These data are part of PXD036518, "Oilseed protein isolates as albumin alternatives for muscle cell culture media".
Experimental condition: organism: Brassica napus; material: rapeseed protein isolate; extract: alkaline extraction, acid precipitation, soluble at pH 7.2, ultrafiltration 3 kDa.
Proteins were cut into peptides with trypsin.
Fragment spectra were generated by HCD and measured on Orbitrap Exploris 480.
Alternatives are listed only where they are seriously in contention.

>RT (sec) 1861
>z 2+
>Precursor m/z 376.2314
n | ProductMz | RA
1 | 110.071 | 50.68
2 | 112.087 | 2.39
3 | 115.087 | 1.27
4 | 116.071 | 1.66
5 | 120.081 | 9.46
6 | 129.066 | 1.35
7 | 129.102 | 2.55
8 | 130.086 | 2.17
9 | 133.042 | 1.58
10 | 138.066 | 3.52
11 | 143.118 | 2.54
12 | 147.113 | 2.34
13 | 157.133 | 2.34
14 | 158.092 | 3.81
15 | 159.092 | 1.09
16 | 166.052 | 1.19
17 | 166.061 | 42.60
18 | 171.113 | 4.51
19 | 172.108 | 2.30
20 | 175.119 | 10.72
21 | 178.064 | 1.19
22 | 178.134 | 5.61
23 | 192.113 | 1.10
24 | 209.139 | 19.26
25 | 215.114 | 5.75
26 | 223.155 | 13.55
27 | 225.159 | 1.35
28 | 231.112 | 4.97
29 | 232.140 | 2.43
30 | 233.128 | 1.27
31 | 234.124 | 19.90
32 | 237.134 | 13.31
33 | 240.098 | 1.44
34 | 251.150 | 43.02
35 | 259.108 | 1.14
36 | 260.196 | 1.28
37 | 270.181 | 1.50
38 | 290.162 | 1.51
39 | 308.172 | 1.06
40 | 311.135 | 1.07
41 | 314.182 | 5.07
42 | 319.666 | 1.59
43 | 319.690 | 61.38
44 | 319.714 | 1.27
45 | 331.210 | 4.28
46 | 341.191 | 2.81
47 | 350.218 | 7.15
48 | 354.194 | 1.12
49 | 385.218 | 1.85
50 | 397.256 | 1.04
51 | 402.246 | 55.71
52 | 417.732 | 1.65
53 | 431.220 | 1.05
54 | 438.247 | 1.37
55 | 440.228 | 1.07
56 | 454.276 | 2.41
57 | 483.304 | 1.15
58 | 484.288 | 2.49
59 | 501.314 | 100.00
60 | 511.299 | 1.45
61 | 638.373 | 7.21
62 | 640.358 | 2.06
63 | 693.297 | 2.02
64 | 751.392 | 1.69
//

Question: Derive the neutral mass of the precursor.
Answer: Taking the proton mass 1.00728 off the m/z and then multiplying by 2 gives 750.448 Da.

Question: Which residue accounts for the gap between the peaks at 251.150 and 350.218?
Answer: The spacing of 99.068 matches valine (V), whose residue mass is 99.068.

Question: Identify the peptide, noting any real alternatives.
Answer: IHVAVGR
ID confidence: very strong
Could also be: nothing close

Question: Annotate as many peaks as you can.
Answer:
  110.071 H immonium
  112.087 R-NH3 immonium
  143.118 int VA-CO
  158.092 y1-NH3
  171.113 int VA
  175.119 y1
  209.139 int HV-CO
  215.114 y2-NH3
  223.155 a2
  232.140 y2
  237.134 int HV
  251.150 b2
  270.181 int VAV
  308.172 int HVA
  314.182 y3-NH3
  319.690 y6++
  331.210 y3
  350.218 b3
  385.218 y4-NH3
  402.246 y4
  484.288 y5-NH3
  501.314 y5
  638.373 y6